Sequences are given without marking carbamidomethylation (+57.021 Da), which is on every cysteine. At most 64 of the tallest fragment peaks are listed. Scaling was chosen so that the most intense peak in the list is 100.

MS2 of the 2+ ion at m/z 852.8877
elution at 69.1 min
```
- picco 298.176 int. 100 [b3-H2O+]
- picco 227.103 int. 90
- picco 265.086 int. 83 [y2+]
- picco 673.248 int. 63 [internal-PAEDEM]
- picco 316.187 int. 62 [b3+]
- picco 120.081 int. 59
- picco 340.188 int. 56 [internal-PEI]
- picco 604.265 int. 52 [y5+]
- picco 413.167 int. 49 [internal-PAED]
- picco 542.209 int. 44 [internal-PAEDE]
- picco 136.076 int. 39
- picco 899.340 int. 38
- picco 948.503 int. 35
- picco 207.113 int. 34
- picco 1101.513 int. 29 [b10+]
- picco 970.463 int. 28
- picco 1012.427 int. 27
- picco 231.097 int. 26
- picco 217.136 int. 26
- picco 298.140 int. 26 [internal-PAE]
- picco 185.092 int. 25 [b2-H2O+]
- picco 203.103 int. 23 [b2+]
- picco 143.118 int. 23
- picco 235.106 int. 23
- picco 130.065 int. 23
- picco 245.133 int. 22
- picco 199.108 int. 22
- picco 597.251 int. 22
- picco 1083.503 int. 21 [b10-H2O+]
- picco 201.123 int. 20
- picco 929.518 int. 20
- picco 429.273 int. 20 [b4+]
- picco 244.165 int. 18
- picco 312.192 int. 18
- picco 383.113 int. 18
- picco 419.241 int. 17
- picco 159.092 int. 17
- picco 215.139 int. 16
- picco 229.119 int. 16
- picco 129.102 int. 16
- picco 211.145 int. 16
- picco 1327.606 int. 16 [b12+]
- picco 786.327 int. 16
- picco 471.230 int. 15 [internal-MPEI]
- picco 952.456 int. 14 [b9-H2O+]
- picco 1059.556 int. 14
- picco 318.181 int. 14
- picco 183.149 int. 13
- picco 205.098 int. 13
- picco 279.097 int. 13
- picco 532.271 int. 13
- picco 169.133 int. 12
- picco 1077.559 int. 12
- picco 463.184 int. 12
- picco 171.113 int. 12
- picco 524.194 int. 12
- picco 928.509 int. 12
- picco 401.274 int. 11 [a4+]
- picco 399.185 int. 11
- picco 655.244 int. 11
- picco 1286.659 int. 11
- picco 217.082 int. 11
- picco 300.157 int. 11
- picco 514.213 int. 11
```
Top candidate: TTILPAEDEMPEIMD (99%)
Mods: none
Calculated mass: 1703.7634 Da
Precursor error: -1.5 ppm
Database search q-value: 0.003
Protein: Glutamate--glyoxylate aminotransferase 1 (GGAT1, Q9LR30)
Residues: 445-459
Precursor neutral mass: 1703.761 Da
Specificity: one end was not made by the enzyme

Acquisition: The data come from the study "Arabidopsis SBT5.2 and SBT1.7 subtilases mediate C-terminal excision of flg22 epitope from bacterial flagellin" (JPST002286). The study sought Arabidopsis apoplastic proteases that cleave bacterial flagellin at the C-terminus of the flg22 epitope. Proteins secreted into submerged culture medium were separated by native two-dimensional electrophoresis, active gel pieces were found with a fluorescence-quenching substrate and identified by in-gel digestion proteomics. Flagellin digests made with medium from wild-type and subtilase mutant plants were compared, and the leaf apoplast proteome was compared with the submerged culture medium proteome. The sample: organism: Arabidopsis thaliana; strain: Columbia; material: leaf apoplastic fluid; genotype: wild type; extract: Lys-C/trypsin digest. enzyme=trypsin. The spectra come from Q Exactive, and fragmentation was by HCD.